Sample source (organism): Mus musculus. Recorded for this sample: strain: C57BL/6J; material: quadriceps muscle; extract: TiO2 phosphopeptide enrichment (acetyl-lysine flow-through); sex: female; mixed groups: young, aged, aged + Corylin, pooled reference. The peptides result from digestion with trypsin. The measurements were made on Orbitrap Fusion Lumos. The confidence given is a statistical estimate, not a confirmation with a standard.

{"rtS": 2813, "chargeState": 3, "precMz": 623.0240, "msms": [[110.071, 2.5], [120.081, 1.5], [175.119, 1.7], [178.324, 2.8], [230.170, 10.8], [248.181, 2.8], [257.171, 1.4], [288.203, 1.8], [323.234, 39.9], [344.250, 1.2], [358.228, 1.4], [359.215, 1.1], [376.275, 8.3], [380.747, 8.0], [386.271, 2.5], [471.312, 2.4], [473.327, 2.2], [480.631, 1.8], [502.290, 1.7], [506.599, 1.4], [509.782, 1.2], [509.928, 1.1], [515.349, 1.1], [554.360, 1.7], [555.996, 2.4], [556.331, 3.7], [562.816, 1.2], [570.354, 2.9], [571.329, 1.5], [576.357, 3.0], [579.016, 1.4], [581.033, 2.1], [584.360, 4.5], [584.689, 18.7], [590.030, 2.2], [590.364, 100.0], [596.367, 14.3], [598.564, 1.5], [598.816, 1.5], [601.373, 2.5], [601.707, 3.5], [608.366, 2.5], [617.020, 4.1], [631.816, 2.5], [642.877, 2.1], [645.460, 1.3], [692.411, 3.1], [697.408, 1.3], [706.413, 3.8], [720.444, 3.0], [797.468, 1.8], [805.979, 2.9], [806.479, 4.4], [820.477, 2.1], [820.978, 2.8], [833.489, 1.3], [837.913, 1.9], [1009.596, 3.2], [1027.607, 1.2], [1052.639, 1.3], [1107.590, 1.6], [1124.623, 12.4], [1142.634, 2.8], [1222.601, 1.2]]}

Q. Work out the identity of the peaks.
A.
230.170 → tag ion
323.234 → y3++
376.275 → y1
380.747 → y4++
386.271 → b1
502.290 → y7++
515.349 → y2-NH3
554.360 → b3-H3PO4
562.816 → b9-H3PO4++
590.364 → prec-H3PO4+++
608.366 → y9++
617.020 → prec-H2O+++
642.877 → y10-H3PO4++
645.460 → y3
692.411 → y11-H3PO4++
697.408 → b11-H3PO4++
1009.596 → b8-H3PO4
1124.623 → b9-H3PO4
1222.601 → b9

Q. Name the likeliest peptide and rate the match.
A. (+229.16)-RVS(+79.97)LVGADDLRK(+229.16)
Posterior probability: 99%

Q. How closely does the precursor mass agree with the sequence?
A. Calc. m/z 623.0237, error +0.4 ppm.

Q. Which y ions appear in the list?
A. y1, y3, y4, y7 and y9.

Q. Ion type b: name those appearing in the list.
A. b1 and b9.

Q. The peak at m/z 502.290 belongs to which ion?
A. Ion: y7++. m/z: 502.290. Corresponds to the last 7 residues (GADDLRK), charge 2+.